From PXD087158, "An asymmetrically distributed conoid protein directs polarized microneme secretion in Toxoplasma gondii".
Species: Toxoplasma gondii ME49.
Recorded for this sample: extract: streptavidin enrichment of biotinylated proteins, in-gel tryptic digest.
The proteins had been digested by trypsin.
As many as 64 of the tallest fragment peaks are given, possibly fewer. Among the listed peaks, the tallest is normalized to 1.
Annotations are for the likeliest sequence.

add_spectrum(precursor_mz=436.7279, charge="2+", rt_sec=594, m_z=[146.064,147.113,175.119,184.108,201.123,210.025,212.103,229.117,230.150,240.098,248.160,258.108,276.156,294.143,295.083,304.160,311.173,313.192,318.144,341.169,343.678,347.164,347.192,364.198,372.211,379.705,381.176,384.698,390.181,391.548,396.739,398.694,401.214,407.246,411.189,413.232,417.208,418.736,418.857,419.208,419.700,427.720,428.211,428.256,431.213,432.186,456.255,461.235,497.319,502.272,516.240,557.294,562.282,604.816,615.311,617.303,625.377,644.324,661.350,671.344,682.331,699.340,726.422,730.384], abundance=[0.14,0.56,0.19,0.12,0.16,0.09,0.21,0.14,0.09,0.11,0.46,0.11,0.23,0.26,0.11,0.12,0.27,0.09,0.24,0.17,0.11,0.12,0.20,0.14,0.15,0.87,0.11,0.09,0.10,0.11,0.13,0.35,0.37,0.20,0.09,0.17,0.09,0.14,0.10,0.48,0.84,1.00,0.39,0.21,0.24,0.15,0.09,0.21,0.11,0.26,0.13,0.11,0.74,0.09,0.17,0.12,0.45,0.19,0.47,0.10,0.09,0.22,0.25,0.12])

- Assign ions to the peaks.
  y1 +K at 147.11, y2 +E at 276.16, y3 +A at 347.19, y4 +N at 461.24, y5 +T at 562.28, y6 +V at 661.35, y7²⁺ +P at 379.71, b2 +NP at 212.10, b3 +V at 311.17, y6-NH3 at 644.32, b3-NH3 at 294.14, a2 at 184.11, precursor-H2O²⁺ at 427.72, precursor-NH3²⁺ at 428.21

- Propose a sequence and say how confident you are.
  NPVTNAEK (prob. 0.99)

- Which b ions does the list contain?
  b2 and b3.

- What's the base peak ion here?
  m/z 427.720 is assigned as precursor-H2O²⁺, that is, the whole peptide after loss of water.

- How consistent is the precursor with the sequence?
  The deviation from the calculated m/z of 436.7272 is +1.5 ppm.

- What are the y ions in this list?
  y1, y2, y3, y4, y5, y6 and y7.